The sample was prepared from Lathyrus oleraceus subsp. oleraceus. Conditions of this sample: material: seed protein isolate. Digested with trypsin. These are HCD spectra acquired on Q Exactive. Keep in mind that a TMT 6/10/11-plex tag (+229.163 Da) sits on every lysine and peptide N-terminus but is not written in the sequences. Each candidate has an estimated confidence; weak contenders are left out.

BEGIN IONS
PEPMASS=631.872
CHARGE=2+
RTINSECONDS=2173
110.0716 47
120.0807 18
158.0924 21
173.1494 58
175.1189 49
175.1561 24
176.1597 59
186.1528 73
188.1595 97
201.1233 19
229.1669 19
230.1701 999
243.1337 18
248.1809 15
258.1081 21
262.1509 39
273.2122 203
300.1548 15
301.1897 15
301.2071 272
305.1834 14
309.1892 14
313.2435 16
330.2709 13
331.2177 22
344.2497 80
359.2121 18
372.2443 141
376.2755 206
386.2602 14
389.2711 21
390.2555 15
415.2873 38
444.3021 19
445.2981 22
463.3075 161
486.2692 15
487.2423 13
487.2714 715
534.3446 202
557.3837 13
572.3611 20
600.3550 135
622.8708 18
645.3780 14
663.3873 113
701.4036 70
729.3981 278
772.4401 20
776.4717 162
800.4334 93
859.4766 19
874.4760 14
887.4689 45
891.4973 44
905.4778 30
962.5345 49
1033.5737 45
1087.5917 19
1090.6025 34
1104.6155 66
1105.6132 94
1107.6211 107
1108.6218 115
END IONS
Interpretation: AADLEASK
ID confidence: 99%
Runners-up: none
Modified residues: only the fixed ones
Formula: C49[13C]8H97N11[15N]2O18
Theoretical neutral mass: 1261.7284 Da
Matched intensity: 76%
Cleavages seen: 7 of 7
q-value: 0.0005
From protein: EF-hand domain-containing protein (KIW84_044709, A0A9D4XIE0)
Protein positions: 129-136
Observed mass: 1261.729 Da
Residues the ladder does not order: none
Peak annotations: 230.1701 -> whole tag, 243.1337 -> internal LE, 273.2122 -> a1, 300.1548 -> internal ADL, 301.2071 -> b1, 344.2497 -> a2, 372.2443 -> b2, 376.2755 -> y1, 445.2981 -> y2-H2O, 463.3075 -> y2, 487.2714 -> b3, 534.3446 -> y3, 572.3611 -> a4, 600.3550 -> b4, 622.8708 -> prec-H2O 2+, 645.3780 -> y4-H2O, 663.3873 -> y4, 701.4036 -> a5, 729.3981 -> b5, 772.4401 -> a6, 776.4717 -> y5, 800.4334 -> b6, 859.4766 -> a7, 874.4760 -> y6-NH3, 887.4689 -> b7, 891.4973 -> y6, 962.5345 -> y7